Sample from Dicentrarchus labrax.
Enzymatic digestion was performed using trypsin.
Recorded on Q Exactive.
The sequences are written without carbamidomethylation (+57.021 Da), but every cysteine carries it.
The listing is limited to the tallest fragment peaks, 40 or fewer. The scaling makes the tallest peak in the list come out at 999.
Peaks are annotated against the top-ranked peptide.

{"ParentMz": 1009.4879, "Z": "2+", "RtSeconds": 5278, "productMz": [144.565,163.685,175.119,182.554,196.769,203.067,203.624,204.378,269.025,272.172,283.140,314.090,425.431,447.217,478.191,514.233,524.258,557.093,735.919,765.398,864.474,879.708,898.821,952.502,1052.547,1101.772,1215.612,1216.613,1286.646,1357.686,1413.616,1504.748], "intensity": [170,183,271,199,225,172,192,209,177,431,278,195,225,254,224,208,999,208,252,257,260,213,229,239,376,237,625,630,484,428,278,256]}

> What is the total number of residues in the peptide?
It contains 19 residues.

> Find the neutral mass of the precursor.
Evaluating 2 × (m/z − 1.00728) gives 2016.961 Da.

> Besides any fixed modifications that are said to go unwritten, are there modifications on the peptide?
No, none.

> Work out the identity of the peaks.
y1 +R 175.119, y4 +PHD 524.258, y6 +LQ 765.398, y7 +V 864.474, y9 +TS 1052.547, y10 +Y 1215.612, y11 +A 1286.646, y12 +A 1357.686, y13 +F 1504.748, b6 514.233, internal PAN 283.140, y10 13C 1216.613

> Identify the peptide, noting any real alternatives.
SGSPANFAAYTSVLQPHDR
P(correct): 0.99

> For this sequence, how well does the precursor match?
Against the calculated m/z of 1009.4900, the error is -2.0 ppm.

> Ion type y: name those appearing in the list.
y1, y4, y6, y7, y9, y10, y11, y12 and y13.

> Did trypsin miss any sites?
No.